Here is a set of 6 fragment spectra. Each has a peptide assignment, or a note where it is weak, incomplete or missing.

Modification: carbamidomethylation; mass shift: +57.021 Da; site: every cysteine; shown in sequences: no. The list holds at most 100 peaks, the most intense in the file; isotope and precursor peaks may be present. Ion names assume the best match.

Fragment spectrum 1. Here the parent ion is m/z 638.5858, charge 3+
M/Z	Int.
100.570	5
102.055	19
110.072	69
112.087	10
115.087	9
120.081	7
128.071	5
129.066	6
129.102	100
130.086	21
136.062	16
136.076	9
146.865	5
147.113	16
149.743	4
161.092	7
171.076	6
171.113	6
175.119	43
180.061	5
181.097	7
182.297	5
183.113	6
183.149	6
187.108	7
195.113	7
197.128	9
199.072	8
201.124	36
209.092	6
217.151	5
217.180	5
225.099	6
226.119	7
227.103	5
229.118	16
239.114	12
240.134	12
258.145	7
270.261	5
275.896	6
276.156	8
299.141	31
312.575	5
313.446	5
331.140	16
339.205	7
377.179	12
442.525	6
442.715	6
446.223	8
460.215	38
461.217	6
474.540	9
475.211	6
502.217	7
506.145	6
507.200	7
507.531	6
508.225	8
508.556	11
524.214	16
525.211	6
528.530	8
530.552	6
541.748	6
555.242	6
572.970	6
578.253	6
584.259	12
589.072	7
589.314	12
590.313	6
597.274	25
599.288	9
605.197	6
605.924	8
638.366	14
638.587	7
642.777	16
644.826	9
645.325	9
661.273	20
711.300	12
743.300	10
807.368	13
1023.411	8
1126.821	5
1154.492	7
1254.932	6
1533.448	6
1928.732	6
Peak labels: no assignments
Candidate sequences: none found
Measured neutral mass: 1912.736 Da

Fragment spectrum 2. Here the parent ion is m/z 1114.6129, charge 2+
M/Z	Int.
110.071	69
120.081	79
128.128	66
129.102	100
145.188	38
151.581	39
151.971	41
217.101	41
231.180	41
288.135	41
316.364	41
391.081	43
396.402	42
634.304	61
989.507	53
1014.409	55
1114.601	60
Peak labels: no assignments
Candidate sequences: unassigned
Measured neutral mass: 2227.211 Da

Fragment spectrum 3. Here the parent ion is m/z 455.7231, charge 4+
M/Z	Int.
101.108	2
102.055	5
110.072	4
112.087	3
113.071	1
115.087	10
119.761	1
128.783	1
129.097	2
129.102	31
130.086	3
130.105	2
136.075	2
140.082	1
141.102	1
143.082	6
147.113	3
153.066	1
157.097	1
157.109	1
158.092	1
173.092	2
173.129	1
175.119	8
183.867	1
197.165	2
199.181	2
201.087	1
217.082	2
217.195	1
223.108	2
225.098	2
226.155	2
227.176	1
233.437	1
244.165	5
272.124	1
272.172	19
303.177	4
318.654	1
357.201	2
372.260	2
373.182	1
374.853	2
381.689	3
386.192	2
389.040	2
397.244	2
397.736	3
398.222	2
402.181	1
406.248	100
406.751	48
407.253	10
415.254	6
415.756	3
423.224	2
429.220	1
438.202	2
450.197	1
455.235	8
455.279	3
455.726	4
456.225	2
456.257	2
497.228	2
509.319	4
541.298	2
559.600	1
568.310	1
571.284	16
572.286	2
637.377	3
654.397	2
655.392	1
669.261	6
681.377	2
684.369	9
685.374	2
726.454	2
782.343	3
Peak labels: no assignments
Candidate sequences: no peptide assigned
Measured neutral mass: 1818.863 Da

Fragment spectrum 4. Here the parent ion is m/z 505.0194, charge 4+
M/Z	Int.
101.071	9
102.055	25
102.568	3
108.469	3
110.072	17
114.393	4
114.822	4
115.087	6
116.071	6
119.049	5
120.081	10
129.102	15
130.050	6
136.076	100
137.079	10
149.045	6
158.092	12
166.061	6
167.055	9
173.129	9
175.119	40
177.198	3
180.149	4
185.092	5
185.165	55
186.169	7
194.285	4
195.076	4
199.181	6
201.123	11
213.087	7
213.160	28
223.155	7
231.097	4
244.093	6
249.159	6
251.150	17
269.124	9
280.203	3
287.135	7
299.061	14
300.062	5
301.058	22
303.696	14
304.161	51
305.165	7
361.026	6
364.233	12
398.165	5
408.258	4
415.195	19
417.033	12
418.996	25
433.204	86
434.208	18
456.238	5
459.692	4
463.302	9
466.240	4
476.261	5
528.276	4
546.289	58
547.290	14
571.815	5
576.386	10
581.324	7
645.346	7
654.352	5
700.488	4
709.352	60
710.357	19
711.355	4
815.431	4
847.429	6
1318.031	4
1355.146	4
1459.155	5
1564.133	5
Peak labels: no assignments
Candidate sequences: unknown
Measured neutral mass: 2016.048 Da

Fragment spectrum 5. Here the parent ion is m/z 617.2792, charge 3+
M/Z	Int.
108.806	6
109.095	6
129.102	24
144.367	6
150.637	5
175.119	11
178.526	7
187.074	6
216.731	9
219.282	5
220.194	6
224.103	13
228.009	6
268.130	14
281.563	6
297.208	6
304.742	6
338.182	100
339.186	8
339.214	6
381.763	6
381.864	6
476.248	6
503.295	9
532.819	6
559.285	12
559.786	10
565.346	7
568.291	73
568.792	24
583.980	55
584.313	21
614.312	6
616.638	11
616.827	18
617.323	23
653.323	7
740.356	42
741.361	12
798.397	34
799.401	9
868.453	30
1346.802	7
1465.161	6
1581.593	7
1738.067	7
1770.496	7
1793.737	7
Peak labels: no assignments
Candidate sequences: no reliable match
Measured neutral mass: 1848.816 Da

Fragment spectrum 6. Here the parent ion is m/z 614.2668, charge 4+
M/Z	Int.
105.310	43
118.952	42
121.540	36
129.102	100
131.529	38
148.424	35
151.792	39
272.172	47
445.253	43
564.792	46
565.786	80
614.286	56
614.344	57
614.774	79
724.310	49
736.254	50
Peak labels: no assignments
Candidate sequences: no confident match
Measured neutral mass: 2453.038 Da

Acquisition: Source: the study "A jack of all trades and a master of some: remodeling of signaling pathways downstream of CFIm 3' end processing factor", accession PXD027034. This sample is of Homo sapiens origin. The data come from Q Exactive HF.